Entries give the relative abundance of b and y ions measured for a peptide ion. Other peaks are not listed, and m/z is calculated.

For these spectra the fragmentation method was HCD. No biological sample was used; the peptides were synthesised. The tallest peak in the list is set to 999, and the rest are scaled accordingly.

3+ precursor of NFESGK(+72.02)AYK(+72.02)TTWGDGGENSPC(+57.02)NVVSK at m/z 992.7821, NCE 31
```
1) 147.113 387 = y(1)
2) 234.145 999 = y(2)
3) 262.119 673 = b(2)
4) 333.213 553 = y(3)
5) 391.161 307 = b(3)
6) 432.282 288 = y(4)
7) 445.724 78 = y(8)++
8) 485.219 56 = b(8)++
9) 535.215 137 = b(5)
10) 546.325 70 = y(5)
11) 595.777 14 = y(11)++
12) 686.325 19 = b(11)++
13) 735.331 95 = b(6)
14) 803.408 66 = y(7)
15) 806.368 169 = b(7)
16) 853.876 34 = y(16)++
17) 865.389 111 = b(14)++
18) 890.440 13 = y(8)
19) 969.431 78 = b(8)
20) 1169.547 78 = b(9)
21) 1190.547 35 = y(11)
22) 1247.568 78 = y(12)
23) 1362.595 29 = y(13)
```

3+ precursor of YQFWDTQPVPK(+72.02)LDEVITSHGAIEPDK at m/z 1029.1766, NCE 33
```
1) 147.113 409 = y(1)
2) 262.140 232 = y(2)
3) 292.129 999 = b(2)
4) 359.193 503 = y(3)
5) 439.198 259 = b(3)
6) 488.235 125 = y(4)
7) 625.277 70 = b(4)
8) 672.356 69 = y(6)
9) 729.378 141 = y(7)
10) 740.304 87 = b(5)
11) 845.909 58 = b(13)++
12) 866.437 230 = y(8)
13) 912.473 113 = y(16)++
14) 953.469 322 = y(9)
15) 960.999 569 = y(17)++
16) 1010.534 117 = y(18)++
17) 1054.516 275 = y(10)
18) 1167.600 159 = y(11)
19) 1266.669 175 = y(12)
20) 1395.711 95 = y(13)
21) 1510.738 140 = y(14)
22) 1623.822 114 = y(15)
23) 1920.991 116 = y(17)
```

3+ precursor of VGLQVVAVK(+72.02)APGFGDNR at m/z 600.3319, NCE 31
```
1) 145.085 8 = y(2)++
2) 157.097 349 = b(2)
3) 175.119 397 = y(1)
4) 270.181 53 = b(3)
5) 289.162 969 = y(2)
6) 333.154 11 = y(6)++
7) 381.680 519 = y(7)++
8) 398.240 175 = b(4)
9) 404.189 28 = y(3)
10) 417.199 179 = y(8)++
11) 461.210 188 = y(4)
12) 497.308 266 = b(5)
13) 517.257 43 = y(9)++
14) 596.377 97 = b(6)
15) 602.309 155 = y(11)++
16) 608.279 93 = y(5)
17) 665.300 189 = y(6)
18) 667.414 244 = b(7)
19) 701.378 16 = y(13)++
20) 762.353 999 = y(7)
21) 766.482 161 = b(8)
22) 812.938 16 = b(16)++
23) 833.390 175 = y(8)
24) 966.598 55 = b(9)
25) 1033.506 81 = y(9)
26) 1037.635 55 = b(10)
```

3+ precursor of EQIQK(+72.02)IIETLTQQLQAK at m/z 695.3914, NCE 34
```
1) 147.113 140 = y(1)
2) 218.150 284 = y(2)
3) 258.108 250 = b(2)
4) 346.208 243 = y(3)
5) 350.187 95 = b(5)++
6) 358.208 15 = y(6)++
7) 371.193 103 = b(3)
8) 406.729 68 = b(6)++
9) 408.732 36 = y(7)++
10) 459.293 323 = y(4)
11) 463.271 59 = b(7)++
12) 499.251 96 = b(4)
13) 527.793 14 = b(8)++
14) 578.316 9 = b(9)++
15) 587.351 257 = y(5)
16) 685.382 47 = b(11)++
17) 699.367 618 = b(5)
18) 715.410 283 = y(6)
19) 749.412 11 = b(12)++
20) 812.451 568 = b(6)
21) 813.441 236 = b(13)++
22) 816.457 999 = y(7)
23) 925.535 131 = b(7)
24) 929.541 246 = y(8)
25) 1030.589 294 = y(9)
26) 1054.578 48 = b(8)
27) 1155.626 27 = b(9)
28) 1159.632 262 = y(10)
29) 1272.716 89 = y(11)
30) 1385.800 11 = y(12)
```

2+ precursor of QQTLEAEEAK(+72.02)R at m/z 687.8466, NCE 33
```
1) 175.119 999 = y(1)
2) 257.124 141 = b(2)
3) 375.235 118 = y(2)
4) 575.315 469 = y(4)
5) 704.357 205 = y(5)
6) 775.394 418 = y(6)
7) 904.437 438 = y(7)
8) 1017.521 139 = y(8)
9) 1118.569 400 = y(9)
```

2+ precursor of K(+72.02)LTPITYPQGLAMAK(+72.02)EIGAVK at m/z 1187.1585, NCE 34
```
1) 147.113 93 = y(1)
2) 246.181 58 = y(2)
3) 314.207 399 = b(2)
4) 317.218 24 = y(3)
5) 374.240 210 = y(4)
6) 415.255 888 = b(3)
7) 487.324 94 = y(5)
8) 512.308 32 = b(4)
9) 616.366 106 = y(6)
10) 625.392 25 = b(5)
11) 726.440 31 = b(6)
12) 742.911 67 = y(14)++
13) 743.902 61 = b(13)++
14) 816.483 122 = y(7)
15) 824.442 33 = y(15)++
16) 887.520 160 = y(8)
17) 889.503 30 = b(7)
18) 980.035 49 = y(18)++
19) 1018.560 133 = y(9)
20) 1089.597 198 = y(10)
21) 1202.681 38 = y(11)
22) 1259.703 185 = y(12)
23) 1387.761 47 = y(13)
24) 1484.814 999 = y(14)
25) 1486.797 359 = b(13)
26) 1647.877 124 = y(15)
27) 1748.925 120 = y(16)
28) 1959.062 38 = y(18)
```

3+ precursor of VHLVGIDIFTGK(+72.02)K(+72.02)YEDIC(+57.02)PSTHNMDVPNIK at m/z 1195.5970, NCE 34
```
1) 147.113 102 = y(1)
2) 237.135 886 = b(2)
3) 260.197 87 = y(2)
4) 343.198 36 = y(6)++
5) 350.219 999 = b(3)
6) 374.240 116 = y(3)
7) 424.255 43 = b(8)++
8) 449.287 161 = b(4)
9) 471.293 730 = y(4)
10) 506.309 160 = b(5)
11) 570.361 258 = y(5)
12) 619.393 145 = b(6)
13) 676.835 72 = y(12)++
14) 685.388 56 = y(6)
15) 734.420 182 = b(7)
16) 816.428 76 = y(7)
17) 847.504 147 = b(8)
18) 930.471 108 = y(8)
19) 994.572 63 = b(9)
20) 1067.530 89 = y(9)
21) 1095.620 48 = b(10)
22) 1168.578 266 = y(10)
23) 1352.663 203 = y(12)
```

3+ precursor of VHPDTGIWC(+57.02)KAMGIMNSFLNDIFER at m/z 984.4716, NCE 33
```
1) 175.119 433 = y(1)
2) 226.119 38 = y(3)++
3) 304.162 224 = y(2)
4) 451.230 671 = y(3)
5) 527.272 159 = y(8)++
6) 564.314 607 = y(4)
7) 607.283 43 = b(6)
8) 633.308 88 = b(11)++
9) 679.341 262 = y(5)
10) 793.384 999 = y(6)
11) 1023.473 131 = b(18)++
12) 1023.484 131 = y(17)++
13) 1265.609 108 = b(11)
14) 1324.627 385 = b(23)++
15) 1396.650 66 = b(12)
16) 1453.672 56 = b(13)
```

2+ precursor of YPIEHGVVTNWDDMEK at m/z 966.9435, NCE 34
```
1) 147.113 525 = y(1)
2) 261.123 999 = b(2)
3) 276.155 319 = y(2)
4) 374.207 185 = b(3)
5) 407.196 434 = y(3)
6) 503.250 253 = b(4)
7) 522.223 464 = y(4)
8) 637.250 338 = y(5)
9) 823.329 235 = y(6)
10) 937.372 96 = y(7)
11) 1038.420 330 = y(8)
12) 1137.488 239 = y(9)
```

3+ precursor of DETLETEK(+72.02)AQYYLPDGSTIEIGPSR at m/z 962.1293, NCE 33
```
1) 175.119 46 = y(1)
2) 245.077 95 = b(2)
3) 346.124 115 = b(3)
4) 359.204 66 = y(3)
5) 416.225 221 = y(4)
6) 459.209 38 = b(4)
7) 509.732 8 = b(8)++
8) 529.309 152 = y(5)
9) 545.251 6 = b(9)++
10) 588.251 39 = b(5)
11) 609.280 6 = b(10)++
12) 614.812 152 = y(12)++
13) 658.352 159 = y(6)
14) 671.354 30 = y(13)++
15) 689.299 27 = b(6)
16) 771.436 100 = y(7)
17) 818.341 33 = b(7)
18) 872.484 86 = y(8)
19) 959.516 53 = y(9)
20) 963.436 9 = b(16)++
21) 1016.537 273 = y(10)
22) 1018.458 56 = b(8)
23) 1089.495 59 = b(9)
24) 1131.564 134 = y(11)
25) 1217.553 44 = b(10)
26) 1228.617 999 = y(12)
27) 1341.701 99 = y(13)
28) 1380.617 64 = b(11)
29) 1504.764 39 = y(14)
```

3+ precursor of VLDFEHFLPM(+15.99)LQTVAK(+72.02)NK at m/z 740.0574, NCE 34
```
1) 147.113 207 = y(1)
2) 213.160 312 = b(2)
3) 261.156 404 = y(2)
4) 328.187 134 = b(3)
5) 444.716 38 = b(7)++
6) 461.272 415 = y(3)
7) 501.258 94 = b(8)++
8) 532.309 650 = y(4)
9) 549.785 77 = b(9)++
10) 604.298 47 = b(5)
11) 609.332 237 = y(10)++
12) 623.302 80 = b(10)++
13) 631.377 414 = y(5)
14) 732.425 921 = y(6)
15) 741.357 272 = b(6)
16) 860.484 242 = y(7)
17) 888.425 689 = b(7)
18) 973.568 276 = y(8)
19) 1001.509 999 = b(8)
20) 1003.506 133 = y(16)++
21) 1120.603 61 = y(9)
22) 1217.656 175 = y(10)
23) 1245.597 230 = b(10)
24) 1330.740 41 = y(11)
25) 1358.681 53 = b(11)
```